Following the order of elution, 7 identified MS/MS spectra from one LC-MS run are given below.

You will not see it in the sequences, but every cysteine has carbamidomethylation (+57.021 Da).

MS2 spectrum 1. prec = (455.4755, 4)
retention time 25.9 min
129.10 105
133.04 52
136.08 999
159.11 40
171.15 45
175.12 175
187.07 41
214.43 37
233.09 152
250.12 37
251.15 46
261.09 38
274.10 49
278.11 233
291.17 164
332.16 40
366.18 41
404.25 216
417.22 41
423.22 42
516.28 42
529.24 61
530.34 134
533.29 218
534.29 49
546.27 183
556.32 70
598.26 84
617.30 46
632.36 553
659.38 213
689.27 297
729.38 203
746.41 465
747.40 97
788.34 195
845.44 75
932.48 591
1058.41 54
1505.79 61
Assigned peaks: y1 175.12, y4 530.34, y5 659.38, y7 845.44, y7^2 423.22, y8 932.48, y9^2 516.28, b2 251.15, b3 366.18, b4 529.24, b5 689.27, b6 788.34, internal-GE 187.07, internal-SGE 274.10, imm(C(cam)) 133.04, imm(Y) 136.08
Match: IHDYCVVSGEENIKR (prob. 99%)

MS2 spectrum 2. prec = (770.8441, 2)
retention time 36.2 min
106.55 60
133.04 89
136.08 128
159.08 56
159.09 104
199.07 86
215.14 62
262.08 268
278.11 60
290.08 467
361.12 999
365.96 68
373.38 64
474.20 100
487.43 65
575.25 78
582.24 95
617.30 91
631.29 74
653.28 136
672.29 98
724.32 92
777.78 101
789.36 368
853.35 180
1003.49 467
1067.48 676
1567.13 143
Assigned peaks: y4 582.24, y5 653.28, y6 724.32, y7 853.35, y9 1067.48, b2 290.08, b3 361.12, b4 474.20, b5 575.25, y7-64 789.36, y9-64 1003.49, y11-18^2 617.30, a1 133.04, a2 262.08, internal-IT 215.14
Match: CEAITIEAACQM[+15.9949]K (prob. 99%)

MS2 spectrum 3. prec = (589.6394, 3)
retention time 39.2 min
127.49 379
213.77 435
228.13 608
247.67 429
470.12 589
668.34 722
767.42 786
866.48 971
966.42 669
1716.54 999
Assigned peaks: y6 668.34, y7 767.42, y8 866.48, b2 228.13
Match: LNTDTNEIVVEHVGAR (prob. 90%)

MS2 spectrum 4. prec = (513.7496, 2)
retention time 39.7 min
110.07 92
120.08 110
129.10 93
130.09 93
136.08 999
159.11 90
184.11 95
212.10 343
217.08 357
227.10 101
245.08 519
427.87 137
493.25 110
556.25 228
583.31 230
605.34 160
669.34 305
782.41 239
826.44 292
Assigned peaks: y4 556.25, y5 669.34, y6 782.41, b2 245.08, a2 217.08, imm(Y) 136.08
Match: DELLYM[+15.9949]AR (prob. 90%)

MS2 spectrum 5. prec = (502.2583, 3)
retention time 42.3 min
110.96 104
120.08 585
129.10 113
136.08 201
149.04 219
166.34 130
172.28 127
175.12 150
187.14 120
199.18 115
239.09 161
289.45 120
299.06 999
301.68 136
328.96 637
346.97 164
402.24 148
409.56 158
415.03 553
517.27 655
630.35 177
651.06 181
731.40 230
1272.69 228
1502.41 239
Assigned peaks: y1 175.12, y3 402.24, y4 517.27, y5 630.35, y6 731.40
Match: QTTISNETIDNLR (prob. 90%)

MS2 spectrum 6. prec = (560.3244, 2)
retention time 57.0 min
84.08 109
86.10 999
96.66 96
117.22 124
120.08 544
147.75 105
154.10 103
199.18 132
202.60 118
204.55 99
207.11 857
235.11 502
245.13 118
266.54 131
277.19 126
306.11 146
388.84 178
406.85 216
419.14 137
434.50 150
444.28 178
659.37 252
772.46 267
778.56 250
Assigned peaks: y4 444.28, y6 659.37, y7 772.46, b2 235.11, a2 207.11, imm(K-17) 84.08, imm(L/I) 86.10, imm(F) 120.08
Match: SFIINTPSLK (prob. 90%)

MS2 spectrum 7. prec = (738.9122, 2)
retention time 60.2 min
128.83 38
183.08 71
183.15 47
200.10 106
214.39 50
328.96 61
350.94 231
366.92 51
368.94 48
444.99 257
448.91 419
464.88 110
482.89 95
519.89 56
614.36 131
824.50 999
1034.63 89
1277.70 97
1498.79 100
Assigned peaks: y6 614.36, y8 824.50, y10 1034.63, b2 200.10, b2-17 183.08
Match: AQEGGPIPLPTAIGR (prob. 90%)

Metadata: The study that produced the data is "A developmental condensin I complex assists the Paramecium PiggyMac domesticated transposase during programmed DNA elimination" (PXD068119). This one is from Paramecium tetraurelia. The study asks how the Paramecium PiggyMac (Pgm) domesticated transposase and its PgmL partners are targeted during programmed DNA elimination. Proximity labelling proteomes of Pgm and PgmL4a revealed condensin I subunits, and immunoprecipitations of a developmental condensin tested its physical links to the cleavage machinery. Peptides were generated by digestion with trypsin. MS used: timsTOF Pro 2.